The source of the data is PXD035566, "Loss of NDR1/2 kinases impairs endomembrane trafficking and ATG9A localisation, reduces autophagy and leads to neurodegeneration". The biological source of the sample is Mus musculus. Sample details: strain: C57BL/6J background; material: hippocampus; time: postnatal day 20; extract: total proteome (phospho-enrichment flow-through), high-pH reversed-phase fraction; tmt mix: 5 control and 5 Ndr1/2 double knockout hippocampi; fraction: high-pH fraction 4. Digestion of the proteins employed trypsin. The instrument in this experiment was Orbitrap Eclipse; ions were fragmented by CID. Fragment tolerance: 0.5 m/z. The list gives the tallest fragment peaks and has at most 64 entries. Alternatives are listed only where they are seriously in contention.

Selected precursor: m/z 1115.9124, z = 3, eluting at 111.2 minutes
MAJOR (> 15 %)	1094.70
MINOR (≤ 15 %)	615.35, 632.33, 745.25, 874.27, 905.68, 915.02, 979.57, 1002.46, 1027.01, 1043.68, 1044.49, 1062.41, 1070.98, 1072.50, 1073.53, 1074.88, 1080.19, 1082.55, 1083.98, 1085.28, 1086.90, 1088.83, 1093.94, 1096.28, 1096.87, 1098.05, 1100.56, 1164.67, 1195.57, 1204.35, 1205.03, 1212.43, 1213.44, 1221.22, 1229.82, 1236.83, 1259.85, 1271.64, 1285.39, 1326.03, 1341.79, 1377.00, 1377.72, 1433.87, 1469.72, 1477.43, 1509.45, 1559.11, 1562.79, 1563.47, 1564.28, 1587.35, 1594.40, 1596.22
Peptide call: [+229.1629]-VSSELEQARPQTSGEEELQLQLALAM[+15.9949]SR (99%)
Mods: a TMT 6/10/11-plex tag on the N-terminus and oxidation on M26 | Elemental formula: C137[13C]4H238N39[15N]O51S | Theoretical neutral mass: 3344.7085 Da | Cleavages seen: 8 of 27 | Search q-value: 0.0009 | Protein match: Epsin-2 (Epn2, Q8CHU3) | Organism: Mus musculus | Stretches of unproven order: S2-E15, E17-Q19, A23-L24, A25-R28
Ions assigned:
| m/z | ion |
|---|---|
| 1164.67 | b19++ |
| 915.02 | b15++ |
| 979.57 | b16++ |
| 1285.39 | b21++ |
| 1509.45 | y27++ |
| 1221.22 | b20++ |
| 1433.87 | b24++ |
| 1341.79 | b22++ |